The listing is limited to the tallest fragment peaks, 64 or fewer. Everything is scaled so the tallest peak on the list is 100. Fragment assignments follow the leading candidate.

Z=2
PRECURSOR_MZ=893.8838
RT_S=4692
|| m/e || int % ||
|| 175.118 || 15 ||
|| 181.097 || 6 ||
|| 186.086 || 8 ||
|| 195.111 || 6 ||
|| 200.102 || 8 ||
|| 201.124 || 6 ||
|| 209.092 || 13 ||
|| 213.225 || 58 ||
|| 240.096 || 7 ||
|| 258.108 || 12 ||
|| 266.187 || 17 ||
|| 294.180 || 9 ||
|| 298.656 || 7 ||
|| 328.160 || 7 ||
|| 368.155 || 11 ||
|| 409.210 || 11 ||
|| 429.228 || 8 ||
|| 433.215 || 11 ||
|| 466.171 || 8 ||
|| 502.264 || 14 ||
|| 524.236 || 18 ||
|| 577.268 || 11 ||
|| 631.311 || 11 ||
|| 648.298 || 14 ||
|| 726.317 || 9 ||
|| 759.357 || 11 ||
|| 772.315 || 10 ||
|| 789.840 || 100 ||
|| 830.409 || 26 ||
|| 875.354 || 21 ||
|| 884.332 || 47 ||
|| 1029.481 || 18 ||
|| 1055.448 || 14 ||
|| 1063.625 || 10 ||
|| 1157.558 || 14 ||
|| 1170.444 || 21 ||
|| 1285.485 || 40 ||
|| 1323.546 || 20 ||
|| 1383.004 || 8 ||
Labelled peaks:
mz,ion
175.118,y1 +R
433.215,y5
577.268,y7 +GS
648.298,y8 +A
1055.448,y11 +YDE
1170.444,y12 +D
1285.485,y13 +D
789.840,y16^2+ +PPV
209.092,b2 +(pyro)-QP
502.264,b5 +PPV
875.354,y10-NH3
181.097,a2
195.111,internal PP
240.096,internal EAG-H2O
258.108,internal EAG
294.180,internal PPV
409.210,internal PPVD
524.236,internal PPVDD
Proposed peptides: {"(pyro)-QPPPVDDYDEAGSSGGGR": 0.90}
Modified residues: cyclisation to pyroglutamate on the N-terminus | Elemental formula: C74H107N21O31 | Matched intensity: 52% | Measured neutral mass: 1785.753 Da

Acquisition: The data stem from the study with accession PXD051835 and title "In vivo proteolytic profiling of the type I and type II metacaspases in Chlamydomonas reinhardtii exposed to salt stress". This one is from Chlamydomonas reinhardtii. The digest was prepared with trypsin. Instrument | Q Exactive HF.